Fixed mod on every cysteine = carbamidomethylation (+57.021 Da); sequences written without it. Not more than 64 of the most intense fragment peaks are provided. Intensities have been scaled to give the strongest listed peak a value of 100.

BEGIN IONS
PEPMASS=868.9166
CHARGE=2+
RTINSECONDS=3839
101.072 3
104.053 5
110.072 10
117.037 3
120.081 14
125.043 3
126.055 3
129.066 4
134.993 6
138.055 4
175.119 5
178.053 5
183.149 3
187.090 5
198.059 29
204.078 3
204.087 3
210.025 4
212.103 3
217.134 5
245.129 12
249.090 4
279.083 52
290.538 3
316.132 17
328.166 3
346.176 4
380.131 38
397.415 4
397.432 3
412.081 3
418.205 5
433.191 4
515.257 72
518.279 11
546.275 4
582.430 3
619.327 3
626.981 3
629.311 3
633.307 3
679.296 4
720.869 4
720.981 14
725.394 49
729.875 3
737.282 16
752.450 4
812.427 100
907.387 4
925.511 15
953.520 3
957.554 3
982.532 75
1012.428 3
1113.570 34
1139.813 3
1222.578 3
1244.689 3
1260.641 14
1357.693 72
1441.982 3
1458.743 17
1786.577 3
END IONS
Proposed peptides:
- M[+15.9949]MTPFMGISPLPGGER (likely, 65%)
- MM[+15.9949]TPFMGISPLPGGER (long shot, 30%)
Species: Homo sapiens
Annotated peaks, assuming the first: imm(M) at 104.053 | imm(F) at 120.081 | y1 at 175.119 | internal PGG at 212.103 | internal PF-CO at 217.134 | internal PF at 245.129 | b2 at 279.083 | b3-CH4SO at 316.132 | internal TPF-H2O at 328.166 | internal TPF at 346.176 | b3 at 380.131 | y4 at 418.205 | internal PFMG at 433.191 | y5 at 515.257 | internal PFMGI at 546.275 | internal PFMGIS at 633.307 | y14-H2O^2+ at 720.869 | y7 at 725.394 | y14^2+ at 729.875 | b6-H2O at 737.282 | y8 at 812.427 | b8-H2O at 907.387 | y9 at 925.511 | y10 at 982.532 | b9 at 1012.428 | y11 at 1113.570 | b11 at 1222.578 | y12 at 1260.641 | y13 at 1357.693 | y14 at 1458.743

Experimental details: The material is from Homo sapiens. Recorded for this sample: strain: U2OS; material: cells; method: Q Exactive HF; fraction: F5. The digesting enzyme was trypsin. Frag. method: HCD.